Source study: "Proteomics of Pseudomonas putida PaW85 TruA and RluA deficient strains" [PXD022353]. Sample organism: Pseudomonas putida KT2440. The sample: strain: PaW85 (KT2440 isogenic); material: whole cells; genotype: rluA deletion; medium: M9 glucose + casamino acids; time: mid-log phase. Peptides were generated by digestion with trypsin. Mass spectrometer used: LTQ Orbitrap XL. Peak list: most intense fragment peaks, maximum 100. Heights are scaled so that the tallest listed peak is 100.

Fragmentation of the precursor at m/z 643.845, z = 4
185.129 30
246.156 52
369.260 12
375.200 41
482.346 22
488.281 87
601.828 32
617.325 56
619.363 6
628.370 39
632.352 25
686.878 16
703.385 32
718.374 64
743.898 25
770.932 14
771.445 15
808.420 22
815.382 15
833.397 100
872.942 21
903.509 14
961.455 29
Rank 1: RVILSKENTTIIDGAGADTEIEAR (90%)
Mods: none
Elemental formula: C108H186N32O40
Taxon: Pseudomonas putida
Neutral mass: 2571.351 Da
Order not fixed by the main ion series: R1-I3, S5-I11, I12-G14, G16-A17, A23-R24
Peaks accounted for: 246.16 = y2; 369.26 = b3; 375.20 = y3; 482.35 = b4; 488.28 = y4; 617.33 = y5; 619.36 = b11-H2O^2; 628.37 = b11^2; 718.37 = y6; 770.93 = b14^2; 815.38 = y7-H2O; 833.40 = y7; 961.46 = y9